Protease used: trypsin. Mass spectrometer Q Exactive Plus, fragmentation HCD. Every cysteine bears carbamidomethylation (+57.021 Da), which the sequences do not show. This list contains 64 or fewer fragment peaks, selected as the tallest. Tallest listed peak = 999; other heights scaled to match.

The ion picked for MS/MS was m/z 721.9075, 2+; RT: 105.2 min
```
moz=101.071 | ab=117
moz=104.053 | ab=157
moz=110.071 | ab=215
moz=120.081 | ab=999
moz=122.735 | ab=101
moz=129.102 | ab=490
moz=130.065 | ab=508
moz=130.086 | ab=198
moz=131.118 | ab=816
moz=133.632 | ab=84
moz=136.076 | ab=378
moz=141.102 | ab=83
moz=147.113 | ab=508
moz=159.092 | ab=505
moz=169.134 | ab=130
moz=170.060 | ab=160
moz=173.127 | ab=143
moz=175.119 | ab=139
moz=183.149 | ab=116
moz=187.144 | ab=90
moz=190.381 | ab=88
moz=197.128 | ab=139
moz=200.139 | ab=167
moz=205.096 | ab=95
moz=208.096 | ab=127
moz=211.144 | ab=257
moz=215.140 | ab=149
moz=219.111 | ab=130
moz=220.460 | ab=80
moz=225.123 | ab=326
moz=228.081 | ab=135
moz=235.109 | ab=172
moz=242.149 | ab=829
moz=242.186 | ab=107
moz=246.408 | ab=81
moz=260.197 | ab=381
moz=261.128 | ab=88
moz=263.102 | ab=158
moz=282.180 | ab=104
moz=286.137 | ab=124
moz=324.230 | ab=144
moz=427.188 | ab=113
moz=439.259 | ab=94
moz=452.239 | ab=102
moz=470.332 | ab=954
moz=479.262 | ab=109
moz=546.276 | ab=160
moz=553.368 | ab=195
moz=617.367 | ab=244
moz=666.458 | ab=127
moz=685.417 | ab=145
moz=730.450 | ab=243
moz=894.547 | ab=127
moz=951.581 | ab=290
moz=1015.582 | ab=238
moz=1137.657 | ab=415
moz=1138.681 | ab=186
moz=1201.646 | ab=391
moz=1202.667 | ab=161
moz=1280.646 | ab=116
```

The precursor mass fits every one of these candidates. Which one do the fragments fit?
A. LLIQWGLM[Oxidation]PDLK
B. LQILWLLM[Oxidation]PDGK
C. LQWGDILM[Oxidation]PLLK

C fits best.

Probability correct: 99%
Assigned peaks:
- 101.071: immonium Q
- 104.053: immonium M
- 129.102: y1-H2O
- 130.086: y1-NH3
- 147.113: y1
- 159.092: immonium W
- 225.123: b2-NH3
- 242.149: b2
- 242.186: y2-H2O
- 260.197: y2
- 286.137: internal GDI
- 470.332: y4
- 553.368: y5-CH4SO
- 617.367: y5
- 730.450: y6
- 951.581: y9-CH4SO
- 1015.582: y9
- 1137.657: y10-CH4SO